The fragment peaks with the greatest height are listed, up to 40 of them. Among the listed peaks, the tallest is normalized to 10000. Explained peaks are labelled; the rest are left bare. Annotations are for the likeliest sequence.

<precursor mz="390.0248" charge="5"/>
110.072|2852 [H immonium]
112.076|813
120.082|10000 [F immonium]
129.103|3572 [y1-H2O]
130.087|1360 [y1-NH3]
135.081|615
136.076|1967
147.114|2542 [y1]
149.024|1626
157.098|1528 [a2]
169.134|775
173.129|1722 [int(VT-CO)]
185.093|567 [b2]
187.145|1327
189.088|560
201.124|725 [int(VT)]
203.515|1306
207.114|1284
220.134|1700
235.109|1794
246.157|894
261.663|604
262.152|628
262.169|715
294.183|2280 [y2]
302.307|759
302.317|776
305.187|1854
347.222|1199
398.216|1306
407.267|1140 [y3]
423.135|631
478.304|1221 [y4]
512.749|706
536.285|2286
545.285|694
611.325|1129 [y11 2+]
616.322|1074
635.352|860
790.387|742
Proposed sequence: SPVKVTLSEGPHHVALFK
Estimated probability: 90%
Modifications: none | Molecular formula: C90H144N24O24 | Monoisotopic mass: 1945.0785 Da | Mass error: +4.7 ppm | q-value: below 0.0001 | Protein's organism: Bos taurus | Precursor neutral mass: 1945.088 Da

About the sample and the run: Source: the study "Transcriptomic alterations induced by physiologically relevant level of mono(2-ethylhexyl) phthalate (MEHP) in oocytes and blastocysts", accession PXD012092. Material from Bos taurus was analysed. Conditions of this sample: material: in vitro matured oocytes (pool of 200). Enzyme used for proteolysis: trypsin. Instrument: Q Exactive.